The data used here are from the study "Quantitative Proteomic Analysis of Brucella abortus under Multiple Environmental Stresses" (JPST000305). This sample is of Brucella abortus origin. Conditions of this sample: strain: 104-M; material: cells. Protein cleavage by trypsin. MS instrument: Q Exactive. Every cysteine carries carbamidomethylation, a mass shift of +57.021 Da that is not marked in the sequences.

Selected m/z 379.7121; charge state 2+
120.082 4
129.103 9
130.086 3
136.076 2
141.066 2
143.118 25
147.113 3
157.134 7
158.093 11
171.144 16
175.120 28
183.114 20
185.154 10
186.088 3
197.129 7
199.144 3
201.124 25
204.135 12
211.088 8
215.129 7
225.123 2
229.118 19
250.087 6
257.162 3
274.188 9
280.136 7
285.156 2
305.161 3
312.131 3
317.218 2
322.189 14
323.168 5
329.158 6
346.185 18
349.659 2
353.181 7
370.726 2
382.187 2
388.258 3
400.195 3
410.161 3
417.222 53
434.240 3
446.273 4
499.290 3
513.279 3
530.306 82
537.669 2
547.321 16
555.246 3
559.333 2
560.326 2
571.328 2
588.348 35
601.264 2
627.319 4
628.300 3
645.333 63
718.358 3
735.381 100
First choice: LDLANGR (99%)
Molecular formula: C31H55N11O11; Theoretical neutral mass: 757.4083 Da; Backbone bonds with an ion: 5 of 6; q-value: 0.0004; Source protein: Hypothetical amino-acid ABC transporter, periplasmic binding protein protein (BruAb1_0874, Q57DP4); Organism: Brucella abortus; Precursor neutral mass: 757.410 Da; Stretches of unproven order: N5-G6
Peak labels: y1-NH3+ (158.093), y1+ (175.120), int AN (186.088), a2+ (201.124), b2+ (229.118), y6++ (323.168), y3-NH3+ (329.158), y3+ (346.185), y4-NH3+ (400.195), y4+ (417.222), y5-NH3+ (513.279), y5+ (530.306), y6-H2O+ (627.319), y6+ (645.333)